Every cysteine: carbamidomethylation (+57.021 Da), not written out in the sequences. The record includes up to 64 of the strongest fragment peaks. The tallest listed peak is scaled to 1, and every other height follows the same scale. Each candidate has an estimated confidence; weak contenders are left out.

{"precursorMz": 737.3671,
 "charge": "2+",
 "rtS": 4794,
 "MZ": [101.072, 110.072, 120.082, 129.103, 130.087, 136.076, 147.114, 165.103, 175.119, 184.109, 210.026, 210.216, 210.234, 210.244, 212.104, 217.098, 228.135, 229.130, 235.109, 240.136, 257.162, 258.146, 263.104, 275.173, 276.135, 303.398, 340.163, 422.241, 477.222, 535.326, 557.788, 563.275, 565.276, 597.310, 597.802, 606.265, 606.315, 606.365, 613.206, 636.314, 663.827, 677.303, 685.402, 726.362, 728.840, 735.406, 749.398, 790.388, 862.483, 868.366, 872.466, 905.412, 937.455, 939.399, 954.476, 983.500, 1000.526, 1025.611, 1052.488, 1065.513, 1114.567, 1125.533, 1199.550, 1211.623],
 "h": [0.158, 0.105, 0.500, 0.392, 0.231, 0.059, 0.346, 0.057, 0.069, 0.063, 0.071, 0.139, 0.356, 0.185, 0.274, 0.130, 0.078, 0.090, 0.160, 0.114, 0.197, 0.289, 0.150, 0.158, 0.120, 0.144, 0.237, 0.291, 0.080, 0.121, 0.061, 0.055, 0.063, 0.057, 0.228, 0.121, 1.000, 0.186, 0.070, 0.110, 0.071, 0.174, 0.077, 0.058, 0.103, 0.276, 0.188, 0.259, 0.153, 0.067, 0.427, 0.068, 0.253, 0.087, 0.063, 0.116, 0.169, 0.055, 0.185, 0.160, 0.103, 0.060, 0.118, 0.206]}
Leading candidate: FDPNQHEALFQK [99%]
PTMs: none | Elemental formula: C67H96N18O20 | Calculated mass: 1472.7048 Da | Intensity explained: 70% | Bonds covered: 11 of 11 | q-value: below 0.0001 | Source protein: GrpE protein homolog, mitochondrial (Roe1, P48604) | Organism: Drosophila melanogaster | Residues whose order the peaks leave open: none
Peaks accounted for: 147.114 y1, 275.173 y2, 422.241 y3, 535.326 y4, 606.365 y5, 735.406 y6, 872.466 y7, 1000.526 y8, 1114.567 y9, 557.788 y9++, 1211.623 y10, 606.315 y10++, 663.827 y11++, 263.104 b2, 868.366 b7, 939.399 b8, 1052.488 b9, 1199.550 b10, 129.103 y1-H2O, 130.087 y1-NH3, 257.162 y2-H2O, 258.146 y2-NH3, 983.500 y8-NH3, 597.310 y10-H2O++, 597.802 y10-NH3++, 235.109 a2, 184.109 PN-CO internal, 212.104 PN internal, 276.135 FQ internal, 340.163 PNQ internal, 477.222 PNQH internal, 606.265 PNQHE internal, 677.303 PNQHEA internal, 101.072 imm(Q), 110.072 imm(H), 120.082 imm(F)

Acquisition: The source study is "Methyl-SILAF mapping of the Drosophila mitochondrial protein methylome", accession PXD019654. Biological source: Drosophila melanogaster. Enzyme: trypsin. Fragmentation technique: HCD.